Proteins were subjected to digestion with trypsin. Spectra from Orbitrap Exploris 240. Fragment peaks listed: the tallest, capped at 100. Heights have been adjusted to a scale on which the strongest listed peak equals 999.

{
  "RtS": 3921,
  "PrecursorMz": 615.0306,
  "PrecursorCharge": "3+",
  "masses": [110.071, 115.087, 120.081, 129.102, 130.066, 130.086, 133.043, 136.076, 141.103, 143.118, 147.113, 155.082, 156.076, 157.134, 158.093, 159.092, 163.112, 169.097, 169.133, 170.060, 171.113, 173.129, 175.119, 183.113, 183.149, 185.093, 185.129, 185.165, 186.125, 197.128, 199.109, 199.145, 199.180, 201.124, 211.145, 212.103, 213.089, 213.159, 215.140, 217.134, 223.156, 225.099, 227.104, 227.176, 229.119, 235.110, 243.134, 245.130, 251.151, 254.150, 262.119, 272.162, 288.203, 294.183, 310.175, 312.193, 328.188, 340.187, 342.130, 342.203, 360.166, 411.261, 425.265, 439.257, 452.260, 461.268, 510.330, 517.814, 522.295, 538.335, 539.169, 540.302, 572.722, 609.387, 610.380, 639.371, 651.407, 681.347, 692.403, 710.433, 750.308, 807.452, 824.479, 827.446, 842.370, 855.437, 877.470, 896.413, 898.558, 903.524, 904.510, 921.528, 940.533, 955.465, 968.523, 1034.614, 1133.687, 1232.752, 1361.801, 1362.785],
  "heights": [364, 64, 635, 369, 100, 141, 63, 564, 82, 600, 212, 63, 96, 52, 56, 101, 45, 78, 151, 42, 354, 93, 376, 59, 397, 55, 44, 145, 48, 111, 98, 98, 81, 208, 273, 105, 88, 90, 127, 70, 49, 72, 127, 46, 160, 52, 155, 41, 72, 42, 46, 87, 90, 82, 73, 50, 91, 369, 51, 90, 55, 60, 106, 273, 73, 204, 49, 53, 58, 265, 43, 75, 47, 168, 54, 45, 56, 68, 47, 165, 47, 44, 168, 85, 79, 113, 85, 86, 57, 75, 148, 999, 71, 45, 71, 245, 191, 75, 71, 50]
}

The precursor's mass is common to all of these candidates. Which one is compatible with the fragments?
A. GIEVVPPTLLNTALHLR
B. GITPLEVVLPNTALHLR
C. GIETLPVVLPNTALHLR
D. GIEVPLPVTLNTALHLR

The answer is B. Matched b and y ion counts: 8 for A, 15 for B, 13 for C and 7 for D.

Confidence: secure
Annotation: 110.071 Imm-H, 143.118 a2, 158.093 y1-NH3, 171.113 b2, 175.119 y1, 254.150 b3-H2O, 272.162 b3, 288.203 y2, 294.183 internal ITP-H2O, 310.175 internal EVV-H2O, 312.193 internal ITP, 328.188 internal EVV, 340.187 internal PLE, 342.203 internal LEV, 425.265 y3, 439.257 internal PLEV, 452.260 y8-H2O²⁺, 461.268 y8²⁺, 517.814 y9²⁺, 609.387 y5, 651.407 internal PLEVVL, 692.403 b7-H2O, 710.433 y6, 807.452 y7-NH3, 824.479 y7, 903.524 y8-H2O, 904.510 y8-NH3, 921.528 y8, 1034.614 y9, 1133.687 y10, 1232.752 y11, 1361.801 y12